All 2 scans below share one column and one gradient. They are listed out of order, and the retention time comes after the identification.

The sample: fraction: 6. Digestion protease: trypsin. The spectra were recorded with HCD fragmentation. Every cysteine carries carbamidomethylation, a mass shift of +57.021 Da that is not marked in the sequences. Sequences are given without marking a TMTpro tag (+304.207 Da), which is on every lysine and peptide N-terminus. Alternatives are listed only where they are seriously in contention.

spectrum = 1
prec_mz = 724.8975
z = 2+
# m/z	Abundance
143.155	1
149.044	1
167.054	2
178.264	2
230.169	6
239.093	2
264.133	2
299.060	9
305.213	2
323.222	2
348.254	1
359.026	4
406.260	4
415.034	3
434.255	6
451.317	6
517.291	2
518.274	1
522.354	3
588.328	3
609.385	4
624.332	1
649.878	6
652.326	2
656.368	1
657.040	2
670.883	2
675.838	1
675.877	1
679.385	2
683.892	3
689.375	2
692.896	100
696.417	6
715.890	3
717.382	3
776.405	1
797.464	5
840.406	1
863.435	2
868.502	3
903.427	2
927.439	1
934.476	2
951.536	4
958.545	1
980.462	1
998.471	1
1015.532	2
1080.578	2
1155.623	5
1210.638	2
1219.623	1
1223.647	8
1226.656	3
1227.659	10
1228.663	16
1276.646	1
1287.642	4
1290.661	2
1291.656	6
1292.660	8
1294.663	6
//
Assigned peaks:
305.213	intact tag
406.260	a1
434.255	b1
451.317	y1
517.291	b2-CH4SO
522.354	y2
588.328	b3-CH4SO
609.385	y3
624.332	a3
652.326	b3
679.385	y4-NH3
689.375	b4-CH4SO
692.896	parent-CH4SO++
696.417	y4
715.890	parent-H2O++
776.405	b5-CH4SO
797.464	y5
840.406	b5
863.435	b6-CH4SO
868.502	y6
927.439	b6
934.476	b7-CH4SO
951.536	y7-CH4SO
980.462	b7-H2O
998.471	b7
1015.532	y7
Possible sequences:
#1 EM(ox)ATSSAK (near certain, 99%)
Eluted at 32.1 min

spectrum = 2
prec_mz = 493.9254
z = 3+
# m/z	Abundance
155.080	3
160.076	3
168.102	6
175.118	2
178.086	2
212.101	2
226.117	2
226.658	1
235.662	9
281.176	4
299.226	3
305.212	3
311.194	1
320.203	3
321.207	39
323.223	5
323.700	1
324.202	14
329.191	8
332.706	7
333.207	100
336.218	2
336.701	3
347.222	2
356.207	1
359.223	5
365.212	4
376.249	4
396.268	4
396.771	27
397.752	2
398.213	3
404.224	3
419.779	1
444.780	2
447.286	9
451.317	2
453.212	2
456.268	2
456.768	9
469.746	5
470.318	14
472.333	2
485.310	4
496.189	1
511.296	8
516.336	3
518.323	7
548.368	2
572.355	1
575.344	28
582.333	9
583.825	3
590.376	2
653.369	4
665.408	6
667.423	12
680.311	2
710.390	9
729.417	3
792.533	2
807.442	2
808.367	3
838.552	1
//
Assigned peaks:
175.118	y1
212.101	internal GPG
226.117	internal AGP
305.212	intact tag
329.191	y3
376.249	b1
398.213	y4-H3PO4
404.224	y9-H3PO4++
447.286	b2
453.212	y9++
496.189	y4
511.296	y5-H3PO4
518.323	b3
575.344	b4
582.333	y6-H3PO4
653.369	y7-H3PO4
680.311	y6
710.390	y8-H3PO4
729.417	b6
807.442	y9-H3PO4
808.367	y8
Possible sequences:
#1 AAAGPGAALS(ph)PGR (near certain, 98%)
Eluted at 59.7 min